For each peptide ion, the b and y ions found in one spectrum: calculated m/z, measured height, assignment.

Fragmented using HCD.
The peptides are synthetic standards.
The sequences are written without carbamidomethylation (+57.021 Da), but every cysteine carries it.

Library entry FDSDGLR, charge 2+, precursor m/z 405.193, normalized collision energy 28
175.119=7 "y1" | 263.103=31 "b2"
288.203=1 "y2" | 345.224=36 "y3"
350.135=1 "b3" | 460.251=10 "y4"
547.283=100 "y5" | 662.310=76 "y6"

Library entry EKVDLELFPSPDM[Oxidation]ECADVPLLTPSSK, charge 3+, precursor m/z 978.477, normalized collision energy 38
147.113=6 "y1" | 234.145=18 "y2"
258.145=9 "b2" | 321.177=14 "y3"
357.213=8 "b3" | 418.230=100 "y4"
421.753=3 "y8(2+)" | 472.240=5 "b4"
519.277=30 "y5" | 585.324=3 "b5"
632.361=12 "y6" | 714.367=6 "b6"
745.445=4 "y7" | 827.451=6 "b7"
842.498=41 "y8" | 888.413=1 "y16(2+)"
941.567=6 "y9" | 974.519=8 "b8"
1056.594=5 "y10" | 1127.631=3 "y11"
1158.604=2 "b10" | 1287.661=2 "y12"
1416.704=2 "y13"

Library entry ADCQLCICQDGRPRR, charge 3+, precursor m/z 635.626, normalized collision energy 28
175.119=44 "y1" | 187.071=20 "b2"
321.201=34 "y5(2+)" | 347.102=25 "b3"
475.161=15 "b4" | 522.759=20 "y8(2+)"
579.301=27 "y9(2+)" | 588.245=11 "b5"
659.317=100 "y10(2+)" | 715.859=96 "y11(2+)"
779.888=46 "y12(2+)" | 859.903=32 "y13(2+)"
865.880=9 "b14(2+)" | 884.481=7 "y7"
917.417=9 "y14(2+)"

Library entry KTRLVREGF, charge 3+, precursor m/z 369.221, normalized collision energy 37
166.086=33 "y1" | 223.108=11 "y2"
438.756=9 "y7(2+)" | 489.280=100 "y8(2+)"
508.251=11 "y4" | 607.320=21 "y5"
720.404=37 "y6"

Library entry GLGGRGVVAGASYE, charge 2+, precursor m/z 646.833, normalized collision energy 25
148.060=25 "y1" | 171.113=5 "b2"
228.134=3 "b3" | 285.156=1 "b4"
299.177=2 "b7(2+)" | 311.124=100 "y2"
384.230=2 "b9(2+)" | 398.156=28 "y3"
412.741=5 "b10(2+)" | 441.257=3 "b5"
448.259=18 "b11(2+)" | 469.193=4 "y4"
491.775=28 "b12(2+)" | 498.278=1 "b6"
526.214=11 "y5" | 561.781=4 "y12(2+)"
573.307=9 "b13(2+)" | 597.251=21 "y6"
597.347=20 "b7" | 618.323=1 "y13(2+)"
696.415=40 "b8" | 767.452=32 "b9"
824.474=12 "b10" | 895.511=58 "b11"
982.543=74 "b12" | 1065.532=1 "y11"
1122.554=5 "y12" | 1145.606=8 "b13"

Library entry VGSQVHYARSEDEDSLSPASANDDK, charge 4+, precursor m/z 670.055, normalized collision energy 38
147.113=24 "y1" | 157.097=24 "b2"
244.129=12 "b3" | 262.140=44 "y2"
372.188=31 "b4" | 377.167=15 "y3"
409.188=56 "y8(2+)" | 471.256=11 "b5"
491.210=25 "y4" | 562.247=25 "y5"
608.315=17 "b6" | 649.279=82 "y6"
665.313=31 "b12(2+)" | 720.316=72 "y7"
729.834=15 "b13(2+)" | 771.378=18 "b7"
787.348=100 "b14(2+)" | 817.369=96 "y8"
830.864=71 "b15(2+)" | 904.401=22 "y9"

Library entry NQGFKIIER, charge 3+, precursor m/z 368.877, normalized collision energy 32
175.119=44 "y1" | 209.126=5 "y3(2+)"
243.109=6 "b2" | 265.668=1 "y4(2+)"
300.130=3 "b3" | 304.162=67 "y2"
329.716=10 "y5(2+)" | 403.250=4 "y6(2+)"
417.246=100 "y3" | 431.761=5 "y7(2+)"
447.199=1 "b4" | 495.790=1 "y8(2+)"
530.330=56 "y4" | 658.425=14 "y5"
688.378=1 "b6" | 805.493=2 "y6"
862.515=1 "y7"

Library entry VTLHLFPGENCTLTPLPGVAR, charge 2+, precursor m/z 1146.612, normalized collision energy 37
175.119=12 "y1" | 201.123=4 "b2"
451.266=75 "b4" | 499.299=26 "y5"
564.350=53 "b5" | 709.436=35 "y7"
711.419=13 "b6" | 791.406=8 "y15(2+)"
810.483=11 "y8" | 923.567=4 "y9"
1024.615=4 "y10" | 1184.646=4 "y11"
1298.688=15 "y12" | 1484.753=12 "y14"
1581.805=100 "y15" | 1728.874=31 "y16"
1841.958=9 "y17"

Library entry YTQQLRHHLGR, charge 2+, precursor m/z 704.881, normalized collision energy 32
175.119=78 "y1" | 232.140=43 "y2"
265.118=11 "b2" | 345.224=22 "y3"
482.283=51 "y4" | 532.773=37 "b8(2+)"
589.315=39 "b9(2+)" | 617.826=26 "b10(2+)"
619.342=100 "y5" | 790.421=46 "b6"
927.480=33 "b7" | 1064.538=28 "b8"
1177.623=13 "b9" | 1234.644=46 "b10"

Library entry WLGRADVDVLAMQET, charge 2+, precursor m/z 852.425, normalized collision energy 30
120.066=15 "y1" | 249.108=7 "y2"
377.167=19 "y3" | 457.230=15 "b8(2+)"
506.764=39 "b9(2+)" | 508.207=9 "y4"
513.293=4 "b4" | 563.306=29 "b10(2+)"
579.244=5 "y5" | 584.330=4 "b5"
598.825=20 "b11(2+)" | 699.357=18 "b6"
728.374=3 "b13(2+)" | 792.896=10 "b14(2+)"
798.426=12 "b7" | 913.453=65 "b8"
1012.521=67 "b9" | 1125.605=74 "b10"
1196.642=100 "b11" | 1327.683=58 "b12"
1404.679=6 "y13" | 1455.741=14 "b13"

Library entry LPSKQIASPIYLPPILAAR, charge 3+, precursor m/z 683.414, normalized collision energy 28
175.119=2 "y1" | 211.144=5 "b2"
298.176=3 "b3" | 320.711=4 "y6(2+)"
369.237=63 "y7(2+)" | 413.245=1 "b8(2+)"
425.779=2 "y8(2+)" | 426.271=2 "b4"
430.277=1 "y4" | 461.771=8 "b9(2+)"
518.313=10 "b10(2+)" | 554.330=2 "b5"
599.845=20 "b11(2+)" | 612.379=2 "y11(2+)"
640.414=15 "y6" | 656.387=6 "b12(2+)"
667.414=3 "b6" | 737.467=100 "y7"
825.483=7 "b8" | 850.551=10 "y8"
919.549=1 "y17(2+)" | 922.536=2 "b9"
1013.614=12 "y9" | 1035.620=8 "b10"
1126.698=1 "y10" | 1198.683=8 "b11"
1311.767=9 "b12"

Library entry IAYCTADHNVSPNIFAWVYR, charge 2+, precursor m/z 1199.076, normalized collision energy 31
175.119=27 "y1" | 185.128=7 "b2"
338.182=22 "y2" | 348.192=9 "b3"
437.251=21 "y3" | 508.222=6 "b4"
623.330=19 "y4" | 694.367=24 "y5"
795.334=14 "b7" | 801.912=17 "y13(2+)"
841.436=35 "y6" | 859.426=4 "y14(2+)"
894.944=4 "y15(2+)" | 932.393=25 "b8"
945.468=11 "y16(2+)" | 954.520=9 "y7"
1025.484=19 "y17(2+)" | 1046.436=38 "b9"
1068.562=3 "y8" | 1107.015=23 "y18(2+)"
1142.534=10 "y19(2+)" | 1145.504=42 "b10"
1165.615=83 "y9" | 1232.536=28 "b11"
1252.647=100 "y10" | 1351.716=41 "y11"
1443.632=4 "b13" | 1465.759=48 "y12"
1556.716=9 "b14" | 1602.818=29 "y13"
1703.785=5 "b15" | 1717.844=17 "y14"
1774.822=6 "b16" | 1788.882=8 "y15"
1889.929=5 "y16"

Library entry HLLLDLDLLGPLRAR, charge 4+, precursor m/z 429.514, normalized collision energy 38
175.119=37 "y1" | 246.156=10 "y2"
251.150=79 "b2" | 306.701=8 "y5(2+)"
335.211=77 "y6(2+)" | 364.234=40 "b3"
391.753=100 "y7(2+)" | 448.295=58 "y8(2+)"
477.318=13 "b4" | 505.809=48 "y9(2+)"
592.345=58 "b5" | 669.415=10 "y6"
820.456=17 "b7"